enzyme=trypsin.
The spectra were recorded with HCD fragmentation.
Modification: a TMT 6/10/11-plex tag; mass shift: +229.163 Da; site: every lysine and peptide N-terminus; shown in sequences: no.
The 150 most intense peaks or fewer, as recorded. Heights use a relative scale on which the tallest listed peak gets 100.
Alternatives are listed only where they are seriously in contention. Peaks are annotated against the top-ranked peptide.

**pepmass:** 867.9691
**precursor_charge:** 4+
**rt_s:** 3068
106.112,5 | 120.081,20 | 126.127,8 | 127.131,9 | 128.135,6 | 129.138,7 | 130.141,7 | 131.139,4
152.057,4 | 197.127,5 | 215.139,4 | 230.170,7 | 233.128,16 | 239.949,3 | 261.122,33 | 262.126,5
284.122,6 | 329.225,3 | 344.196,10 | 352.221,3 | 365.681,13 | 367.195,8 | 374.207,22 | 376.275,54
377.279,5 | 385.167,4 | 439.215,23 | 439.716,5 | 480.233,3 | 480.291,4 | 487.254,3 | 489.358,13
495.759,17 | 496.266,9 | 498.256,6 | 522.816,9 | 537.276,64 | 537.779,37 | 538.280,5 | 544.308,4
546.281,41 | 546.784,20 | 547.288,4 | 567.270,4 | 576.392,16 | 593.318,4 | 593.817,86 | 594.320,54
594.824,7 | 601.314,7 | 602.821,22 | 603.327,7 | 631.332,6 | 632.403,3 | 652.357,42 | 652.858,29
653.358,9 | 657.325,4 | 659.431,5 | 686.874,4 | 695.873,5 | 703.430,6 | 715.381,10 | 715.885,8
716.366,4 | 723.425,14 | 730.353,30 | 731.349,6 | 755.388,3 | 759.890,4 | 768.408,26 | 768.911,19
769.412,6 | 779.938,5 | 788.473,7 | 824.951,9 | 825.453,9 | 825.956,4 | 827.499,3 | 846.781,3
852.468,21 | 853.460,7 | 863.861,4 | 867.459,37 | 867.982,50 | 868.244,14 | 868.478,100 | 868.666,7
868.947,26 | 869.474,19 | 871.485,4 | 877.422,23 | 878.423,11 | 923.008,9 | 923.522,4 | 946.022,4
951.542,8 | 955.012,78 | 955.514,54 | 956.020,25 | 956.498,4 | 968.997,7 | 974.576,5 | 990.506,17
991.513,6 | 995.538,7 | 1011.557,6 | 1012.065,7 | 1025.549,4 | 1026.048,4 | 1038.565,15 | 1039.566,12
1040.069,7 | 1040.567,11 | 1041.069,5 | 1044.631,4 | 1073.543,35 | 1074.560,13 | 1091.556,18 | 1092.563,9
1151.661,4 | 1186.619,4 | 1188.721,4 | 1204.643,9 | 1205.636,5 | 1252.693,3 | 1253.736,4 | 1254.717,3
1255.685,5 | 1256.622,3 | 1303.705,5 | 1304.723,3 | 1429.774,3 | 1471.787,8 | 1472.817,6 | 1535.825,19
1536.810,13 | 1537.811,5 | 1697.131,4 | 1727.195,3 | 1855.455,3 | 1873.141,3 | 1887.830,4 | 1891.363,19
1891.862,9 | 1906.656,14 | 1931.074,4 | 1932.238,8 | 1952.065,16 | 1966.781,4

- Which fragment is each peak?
  376.28 is y1; 489.36 is y2; 576.39 is y3; 723.43 is y4; 852.47 is y5; 951.54 is y6; 1038.57 is y7; 1151.66 is y8; 1252.69 is y9; 1535.83 is y12; 768.41 is y12 2+; 824.95 is y13 2+; 955.01 is y15 2+; 1011.56 is y16 2+; 601.31 is b4; 730.35 is b5; 877.42 is b6; 990.51 is b7; 1091.56 is b8; 1204.64 is b9; 1303.71 is b10; 659.43 is y4-CH4SO; 788.47 is y5-CH4SO; 974.58 is y7-CH4SO; 759.89 is y12-NH3 2+; 923.01 is y15-CH4SO 2+; 1074.56 is y18-H2O 2+; 1073.54 is b8-H2O; 1186.62 is b9-H2O; 284.12 is internal PAD; 374.21 is internal LPY; 498.26 is internal PADTL; 657.33 is internal PYLPAD; 120.08 is imm(F); 230.17 is tag ion; 126.13 is tag reporter; 127.13 is tag reporter; 128.14 is tag reporter; 129.14 is tag reporter; 130.14 is tag reporter; 131.14 is tag reporter; 377.28 is y1 isotope; 768.91 is y12 2+ isotope; 769.41 is y12 2+ 2nd isotope; 825.45 is y13 2+ isotope; 825.96 is y13 2+ 2nd isotope; 878.42 is b6 isotope; 955.51 is y15 2+ isotope; 956.02 is y15 2+ 2nd isotope; 991.51 is b7 isotope; 1012.07 is y16 2+ isotope; 1039.57 is y7 isotope; 1040.57 is y7 2nd isotope; 1092.56 is b8 isotope; 1205.64 is b9 isotope

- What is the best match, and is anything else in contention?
  DAANEFLTIVSGLPYLPADTLSVEM(+15.99)SIK, 0.90